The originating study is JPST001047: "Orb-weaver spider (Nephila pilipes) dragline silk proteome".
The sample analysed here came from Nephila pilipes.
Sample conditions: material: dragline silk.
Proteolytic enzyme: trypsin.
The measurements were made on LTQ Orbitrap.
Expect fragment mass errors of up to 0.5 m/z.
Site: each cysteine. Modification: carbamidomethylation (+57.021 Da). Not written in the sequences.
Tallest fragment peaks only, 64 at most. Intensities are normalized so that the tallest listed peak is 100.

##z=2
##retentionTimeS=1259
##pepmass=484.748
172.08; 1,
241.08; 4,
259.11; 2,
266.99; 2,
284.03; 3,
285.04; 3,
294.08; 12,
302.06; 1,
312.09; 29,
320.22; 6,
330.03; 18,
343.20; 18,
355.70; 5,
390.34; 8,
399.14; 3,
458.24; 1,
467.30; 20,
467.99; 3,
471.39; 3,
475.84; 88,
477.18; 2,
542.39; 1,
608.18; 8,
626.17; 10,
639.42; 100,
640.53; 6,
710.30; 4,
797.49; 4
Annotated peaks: 343.20 = y3 +PAR; 471.39 = y4 +Q; 639.42 = y6 +PA; 320.22 = y6(2+); 710.30 = y7 +A; 355.70 = y7(2+); 797.49 = y8 +S; 172.08 = b2 +GN; 259.11 = b3 +S; 330.03 = b4 +A; 626.17 = b7 +PAQ; 390.34 = y8-H2O(2+); 241.08 = b3-H2O; 312.09 = b4-H2O; 608.18 = b7-H2O; 475.84 = p-H2O(2+); 640.53 = y6 13C
Rank 1: GNSAPAQPAR, 0.99
Modified residues: none; Formula: C39H65N15O14; Theoretical neutral mass: 967.4835 Da; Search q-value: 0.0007; From protein: Spider silk-constituting element SpiCE-NMa2A4 (SpiCE-NMa2A4, A0A8X6UKR5); Organism: Nephila pilipes; Neutral mass: 967.481 Da; Residues whose order the peaks leave open: G1-N2, P5-A6, P8-R10